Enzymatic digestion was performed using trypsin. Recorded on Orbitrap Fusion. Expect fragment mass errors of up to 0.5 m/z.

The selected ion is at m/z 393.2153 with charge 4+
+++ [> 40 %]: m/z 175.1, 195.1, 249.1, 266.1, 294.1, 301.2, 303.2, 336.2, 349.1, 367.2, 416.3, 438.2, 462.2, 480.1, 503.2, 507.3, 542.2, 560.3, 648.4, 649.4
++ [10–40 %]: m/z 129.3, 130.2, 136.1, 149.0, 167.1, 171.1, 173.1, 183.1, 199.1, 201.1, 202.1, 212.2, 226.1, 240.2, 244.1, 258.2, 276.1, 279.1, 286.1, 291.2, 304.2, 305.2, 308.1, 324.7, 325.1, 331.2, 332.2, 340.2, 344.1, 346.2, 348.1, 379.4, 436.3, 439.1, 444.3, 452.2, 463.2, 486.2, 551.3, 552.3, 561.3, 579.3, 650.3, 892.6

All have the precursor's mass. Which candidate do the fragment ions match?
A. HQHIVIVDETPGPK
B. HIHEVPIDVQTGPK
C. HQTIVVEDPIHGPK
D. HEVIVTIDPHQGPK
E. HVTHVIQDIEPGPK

Answer: C

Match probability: 99%
Annotated peaks:
- 226.1: y2-H2O
- 244.1: y2
- 266.1: b2
- 276.1: y5^2
- 301.2: y3
- 324.7: y6^2
- 349.1: b3-H2O
- 367.2: b3
- 438.2: y4
- 439.1: y4 13C
- 462.2: b8^2 or b4-H2O
- 480.1: b4
- 551.3: y5
- 579.3: b5
- 648.4: y6